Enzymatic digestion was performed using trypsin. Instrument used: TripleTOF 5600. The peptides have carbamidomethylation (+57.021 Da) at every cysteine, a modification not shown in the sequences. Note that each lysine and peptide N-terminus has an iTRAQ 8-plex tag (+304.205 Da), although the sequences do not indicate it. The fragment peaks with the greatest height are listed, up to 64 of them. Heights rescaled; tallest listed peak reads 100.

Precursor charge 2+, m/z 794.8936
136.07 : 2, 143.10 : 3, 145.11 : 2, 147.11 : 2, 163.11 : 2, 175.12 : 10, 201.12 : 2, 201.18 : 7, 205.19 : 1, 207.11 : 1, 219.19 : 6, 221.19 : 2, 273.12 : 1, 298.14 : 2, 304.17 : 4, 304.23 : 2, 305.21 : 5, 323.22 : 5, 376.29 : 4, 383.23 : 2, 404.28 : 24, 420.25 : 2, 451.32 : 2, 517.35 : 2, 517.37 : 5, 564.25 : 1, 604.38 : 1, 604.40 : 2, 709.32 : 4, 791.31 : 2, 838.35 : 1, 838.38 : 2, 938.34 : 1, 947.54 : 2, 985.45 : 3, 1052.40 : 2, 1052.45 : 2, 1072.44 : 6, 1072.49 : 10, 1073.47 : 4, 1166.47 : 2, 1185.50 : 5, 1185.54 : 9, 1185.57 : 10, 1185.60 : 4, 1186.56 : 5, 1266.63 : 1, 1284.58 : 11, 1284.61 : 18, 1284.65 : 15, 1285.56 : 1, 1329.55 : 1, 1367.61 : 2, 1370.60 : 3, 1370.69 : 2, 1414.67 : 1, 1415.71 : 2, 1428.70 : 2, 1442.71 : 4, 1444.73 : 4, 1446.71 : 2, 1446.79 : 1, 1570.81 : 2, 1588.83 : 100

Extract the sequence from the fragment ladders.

Precursor at m/z 794.8936 and 2+, hence neutral mass 1587.773 Da.

y series | from C-terminus | start H2O + H+ (19.018):
y1 175.12: +156.10 = R
y ion 709.32: +534.20 = a gap, left open
y ion 838.38: +129.06 = E
y ion 985.45: +147.07 = F
y ion 1072.49: +87.04 = S
Intact peptide (MH+) less the final y ion: 516.29 = a gap that could be D + P, after taking off the terminal +304.21

b series, read from the N-terminus, beginning at a proton (1.007):
b1 404.28: +403.27 = V with the terminal +304.21
b2 517.37: +113.09 = L/I
b3 604.40: +87.03 = S

Partial sequence: VLSFE<gap 534.20>R. Leu and Ile weigh the same, so both are written L.

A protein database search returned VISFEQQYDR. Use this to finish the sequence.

534.20 Da is QQYD, whose residues add up to 534.207.
Total: 1587.820 Da calculated, 1587.773 Da from the precursor.

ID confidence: 99%
Annotation: 136.07 (Imm-Y), 175.12 (y1+), 273.12 (y2-NH3+), 376.29 (a1+), 404.28 (b1+), 517.37 (b2+), 564.25 (y4-NH3+), 604.40 (b3+), 709.32 (y5+), 838.38 (y6+), 985.45 (y7+), 1072.49 (y8+), 1185.54 (y9+), 1186.56 (y9+ isotope), 1414.67 (b9+), 1588.83 (parent+)